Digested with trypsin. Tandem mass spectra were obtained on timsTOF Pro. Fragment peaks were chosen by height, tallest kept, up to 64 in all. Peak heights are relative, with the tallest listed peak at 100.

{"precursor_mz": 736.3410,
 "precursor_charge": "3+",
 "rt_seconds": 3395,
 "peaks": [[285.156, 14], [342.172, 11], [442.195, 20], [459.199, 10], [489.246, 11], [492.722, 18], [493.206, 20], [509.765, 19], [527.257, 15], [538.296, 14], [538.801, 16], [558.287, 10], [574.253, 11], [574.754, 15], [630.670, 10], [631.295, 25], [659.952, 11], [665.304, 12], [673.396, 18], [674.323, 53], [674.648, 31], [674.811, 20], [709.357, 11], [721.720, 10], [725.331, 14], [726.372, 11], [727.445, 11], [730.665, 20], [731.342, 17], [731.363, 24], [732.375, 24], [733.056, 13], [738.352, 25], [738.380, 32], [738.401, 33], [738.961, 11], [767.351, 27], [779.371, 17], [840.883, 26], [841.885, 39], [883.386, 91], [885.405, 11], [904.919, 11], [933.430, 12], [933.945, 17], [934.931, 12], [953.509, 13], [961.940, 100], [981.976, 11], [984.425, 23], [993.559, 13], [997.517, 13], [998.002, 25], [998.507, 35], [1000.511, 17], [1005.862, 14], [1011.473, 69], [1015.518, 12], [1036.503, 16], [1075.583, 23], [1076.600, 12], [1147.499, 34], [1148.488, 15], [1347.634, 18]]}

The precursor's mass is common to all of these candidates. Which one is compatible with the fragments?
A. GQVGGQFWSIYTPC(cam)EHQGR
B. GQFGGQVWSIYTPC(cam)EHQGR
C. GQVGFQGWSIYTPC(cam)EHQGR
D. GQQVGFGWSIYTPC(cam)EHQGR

Candidate A, GQVGGQFWSIYTPC(cam)EHQGR.

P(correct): 0.99
Explained peaks:
mz,ion
883.386,y7
442.195,y7^2
984.425,y8
492.722,y8^2
1147.499,y9
574.253,y9^2
1347.634,y11
767.351,y12^2
840.883,y13^2
904.919,y14^2
933.430,y15^2
961.940,y16^2
1011.473,y17^2
674.648,y17^3
285.156,b3
342.172,b4
527.257,b6
674.323,b7
665.304,y11-H2O^2
730.665,parent-NH3^3
574.754,y9^2 iso1